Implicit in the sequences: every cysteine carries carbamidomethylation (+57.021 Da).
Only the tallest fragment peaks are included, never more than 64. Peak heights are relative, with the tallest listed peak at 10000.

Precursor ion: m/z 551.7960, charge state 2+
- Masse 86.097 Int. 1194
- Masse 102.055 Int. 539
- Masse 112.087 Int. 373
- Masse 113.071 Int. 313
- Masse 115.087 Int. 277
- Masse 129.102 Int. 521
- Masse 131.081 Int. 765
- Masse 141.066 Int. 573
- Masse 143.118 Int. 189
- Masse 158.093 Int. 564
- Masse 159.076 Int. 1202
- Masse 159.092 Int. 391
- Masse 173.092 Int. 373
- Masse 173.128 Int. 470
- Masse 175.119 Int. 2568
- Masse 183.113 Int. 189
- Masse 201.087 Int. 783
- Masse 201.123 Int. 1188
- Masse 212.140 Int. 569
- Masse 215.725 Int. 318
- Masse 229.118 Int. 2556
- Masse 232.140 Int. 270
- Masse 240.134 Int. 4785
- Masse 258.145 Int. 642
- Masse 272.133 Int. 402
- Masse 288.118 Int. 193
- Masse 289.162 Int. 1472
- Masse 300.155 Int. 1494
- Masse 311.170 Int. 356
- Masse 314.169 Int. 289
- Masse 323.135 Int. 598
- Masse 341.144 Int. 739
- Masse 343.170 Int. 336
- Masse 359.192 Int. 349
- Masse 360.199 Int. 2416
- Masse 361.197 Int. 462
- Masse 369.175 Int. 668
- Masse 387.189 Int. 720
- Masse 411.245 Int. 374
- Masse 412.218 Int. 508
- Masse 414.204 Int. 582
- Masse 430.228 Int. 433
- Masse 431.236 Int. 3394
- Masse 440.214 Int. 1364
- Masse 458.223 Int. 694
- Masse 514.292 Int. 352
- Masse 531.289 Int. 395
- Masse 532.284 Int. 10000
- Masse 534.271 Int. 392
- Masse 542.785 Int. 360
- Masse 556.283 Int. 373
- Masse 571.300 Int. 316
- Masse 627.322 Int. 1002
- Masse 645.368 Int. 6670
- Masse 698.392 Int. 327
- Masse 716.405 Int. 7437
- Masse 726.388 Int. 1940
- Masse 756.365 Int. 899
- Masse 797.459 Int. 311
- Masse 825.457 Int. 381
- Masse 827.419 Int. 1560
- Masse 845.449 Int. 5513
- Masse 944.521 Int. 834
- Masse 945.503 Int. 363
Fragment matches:
- y1 +R, 175.119
- y2 +G, 232.140
- y3 +G, 289.162
- y4 +A, 360.199
- y5 +A, 431.236
- y6 +T, 532.284
- y7 +I, 645.368
- y8 +A, 716.405
- y9 +E, 845.449
- y10 +V, 944.521
- b2 +GT, 159.076
- b3 +V, 258.145
- b4 +E, 387.189
- b5 +A, 458.223
- y1-NH3, 158.093
- y3-NH3, 272.133
- y4-NH3, 343.170
- y8-H2O, 698.392
- b2-H2O, 141.066
- b3-H2O, 240.134
- b4-H2O, 369.175
- b5-H2O, 440.214
- a2, 131.081
- a4, 359.192
- a5, 430.228
- int(TA), 173.092
- int(TV-CO), 173.128
- int(TV-H2O), 183.113
- int(EA), 201.087
- int(TV), 201.123
- int(VE), 229.118
- int(VEA), 300.155
- int(EAI), 314.169
- imm. L/I, 86.097
- imm. E, 102.055
- imm. R-NH3, 112.087
Matches:
1) GTVEAITAAGGR | 99%
Mods: none; Elemental formula: C45H79N15O17; Calculated mass: 1101.5778 Da; Intensity explained: 81%; Backbone bonds with an ion: 10 of 11; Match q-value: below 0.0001; Source protein: Short chain dehydrogenase (FRAAL3460, Q0RK55); Position in protein: 45-56; Protein's organism: Frankia alni; Order not shown by the fragments: G1-T2
Likely interfering peptide: QRVDGLGVAESEVHR, 3+, precursor 551.29. Ions: y3 411.245, b5 556.283, y5 627.322, b7 726.388, y6 756.365, b8 825.457

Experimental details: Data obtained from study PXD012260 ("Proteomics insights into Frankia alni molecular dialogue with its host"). Sample origin: Frankia alni ACN14a. Proteomic profiling of the nitrogen-fixing actinobacterium Frankia alni ACN14a to define proteins involved in its molecular dialogue with its actinorhizal plant host. Peptides were produced with trypsin as the protease. Run on Q Exactive.